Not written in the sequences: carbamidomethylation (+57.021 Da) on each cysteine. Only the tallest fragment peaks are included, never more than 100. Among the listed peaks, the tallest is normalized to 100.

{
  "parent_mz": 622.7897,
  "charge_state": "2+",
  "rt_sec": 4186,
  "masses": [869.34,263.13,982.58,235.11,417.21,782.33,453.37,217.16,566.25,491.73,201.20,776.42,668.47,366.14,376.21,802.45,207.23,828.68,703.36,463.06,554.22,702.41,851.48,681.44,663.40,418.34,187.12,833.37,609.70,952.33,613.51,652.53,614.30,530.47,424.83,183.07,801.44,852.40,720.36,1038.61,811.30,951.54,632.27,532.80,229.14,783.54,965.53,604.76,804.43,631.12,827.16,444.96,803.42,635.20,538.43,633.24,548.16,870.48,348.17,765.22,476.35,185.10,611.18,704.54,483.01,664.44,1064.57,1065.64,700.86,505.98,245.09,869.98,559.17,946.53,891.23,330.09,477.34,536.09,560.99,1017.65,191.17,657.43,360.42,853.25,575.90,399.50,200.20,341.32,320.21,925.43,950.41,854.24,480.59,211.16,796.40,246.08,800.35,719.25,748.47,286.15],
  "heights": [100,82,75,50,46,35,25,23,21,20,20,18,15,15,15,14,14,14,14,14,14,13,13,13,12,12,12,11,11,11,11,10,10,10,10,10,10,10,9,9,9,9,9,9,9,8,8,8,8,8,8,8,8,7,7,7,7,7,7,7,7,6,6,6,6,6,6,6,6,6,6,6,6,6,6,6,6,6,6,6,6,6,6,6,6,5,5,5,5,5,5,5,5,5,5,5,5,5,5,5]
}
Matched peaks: {"207.23": "y2 +GM", "320.21": "y3 +L", "417.21": "y4 +P", "554.22": "y5 +H", "668.47": "y6 +N", "782.33": "y7 +N", "869.34": "y8 +S", "982.58": "y9 +L", "491.73": "y9²⁺", "263.13": "b2 +FD", "376.21": "b3 +L", "463.06": "b4 +S", "925.43": "b8", "1038.61": "b9 +L", "851.48": "y8-H2O", "965.53": "y9-NH3", "245.09": "b2-H2O", "559.17": "b5-H2O", "811.30": "b7-NH3", "235.11": "a2", "348.17": "a3", "418.34": "y4 M+1"}
Proposed peptides: {"FDLSNNHPLGM": "confident, 99%"}
Mods: none
Formula: C54H81N15O17S
Monoisotopic mass: 1243.5656 Da
Mass error: -0.6 ppm
Matched intensity: 45%
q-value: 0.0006
Protein: Fatty acid synthase (Fasn, P19096)
Protein positions: 1765-1775
Protein's organism: Mus musculus
Precursor neutral mass: 1243.565 Da
Order not shown by the fragments: F1-D2, G10-M11

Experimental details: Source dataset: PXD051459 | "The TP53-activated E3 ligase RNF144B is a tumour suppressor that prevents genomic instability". The origin of the sample is Mus musculus. The proteins underwent trypsin digestion. The spectra come from Orbitrap Eclipse, and fragmentation was by HCD. The fragment scans are low resolution (about ±0.5 m/z).